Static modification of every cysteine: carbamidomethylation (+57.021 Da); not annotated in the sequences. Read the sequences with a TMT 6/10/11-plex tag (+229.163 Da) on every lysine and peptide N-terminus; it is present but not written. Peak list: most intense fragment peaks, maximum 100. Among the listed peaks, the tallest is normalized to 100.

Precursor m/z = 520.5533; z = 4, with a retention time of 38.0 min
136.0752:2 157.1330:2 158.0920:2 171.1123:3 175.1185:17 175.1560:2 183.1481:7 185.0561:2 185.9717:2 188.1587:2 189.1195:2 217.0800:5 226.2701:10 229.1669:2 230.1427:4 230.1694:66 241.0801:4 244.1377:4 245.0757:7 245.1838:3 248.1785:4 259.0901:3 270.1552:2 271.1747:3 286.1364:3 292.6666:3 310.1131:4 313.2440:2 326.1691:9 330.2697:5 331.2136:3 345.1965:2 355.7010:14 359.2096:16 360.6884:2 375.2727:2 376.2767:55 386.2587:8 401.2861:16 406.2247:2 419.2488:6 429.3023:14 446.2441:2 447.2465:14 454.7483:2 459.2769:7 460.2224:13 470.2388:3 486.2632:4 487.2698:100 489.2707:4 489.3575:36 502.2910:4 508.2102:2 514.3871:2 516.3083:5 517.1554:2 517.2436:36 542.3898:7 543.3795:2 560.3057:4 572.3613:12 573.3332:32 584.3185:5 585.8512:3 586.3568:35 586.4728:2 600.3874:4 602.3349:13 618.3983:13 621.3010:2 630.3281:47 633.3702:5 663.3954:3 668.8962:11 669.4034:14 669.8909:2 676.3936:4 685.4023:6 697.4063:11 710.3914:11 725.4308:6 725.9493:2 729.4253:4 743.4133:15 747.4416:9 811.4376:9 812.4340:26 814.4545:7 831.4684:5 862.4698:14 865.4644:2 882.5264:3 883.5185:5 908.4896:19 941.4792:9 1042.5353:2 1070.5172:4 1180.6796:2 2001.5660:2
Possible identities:
- DN(+0.98)GLLAKPTHGDIIR, 0.99
Molecular formula: C86[13C]8H157N23[15N]2O27
Monoisotopic mass: 2078.1890 Da
Explained intensity: 45%
Backbone bonds with an ion: 13 of 14
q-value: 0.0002
Taxon: Homo sapiens
Residues the ladder does not order: none
Peaks accounted for: [(158.0920, "y1-NH3"), (175.1185, "y1"), (230.1694, "cleaved tag"), (271.1747, "y2-NH3"), (286.1364, "internal N(+0.98)GL"), (310.1131, "internal HGD"), (345.1965, "b1"), (355.7010, "y6++"), (401.2861, "y3"), (406.2247, "y7++"), (454.7483, "y8++"), (460.2224, "b2"), (508.2102, "internal PTHGD"), (516.3083, "y4"), (517.2436, "b3"), (560.3057, "b12+++"), (573.3332, "y5"), (586.3568, "b7++"), (602.3349, "a4"), (621.3010, "internal PTHGDI"), (630.3281, "b4"), (633.3702, "y9++"), (668.8962, "y10++"), (669.4034, "y10++ 13C"), (676.3936, "b9-H2O++"), (685.4023, "b9++"), (710.3914, "y6"), (725.4308, "y11++"), (743.4133, "b5"), (811.4376, "y7"), (814.4545, "b6"), (908.4896, "y8")]

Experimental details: The origin of the sample is Homo sapiens. The study examines how the kinase MST4 drives osteosarcoma cell proliferation. SaOS-2 osteosarcoma cells overexpressing MST4 were compared with empty-vector control cells (three dish replicates each) by TMT-labelled quantitative proteomics, with follow-up PRM validation and siRNA knockdown of candidate proteins. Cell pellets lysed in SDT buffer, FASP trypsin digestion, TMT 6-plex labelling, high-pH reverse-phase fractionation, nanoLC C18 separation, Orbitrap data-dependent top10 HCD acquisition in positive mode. Sample conditions: strain: SaOS-2; material: osteosarcoma cells; tmt mix: MST4 overexpression and empty vector control, three replicates each. Digestion protease: trypsin. Instrument: Orbitrap Fusion; fragmentation: HCD.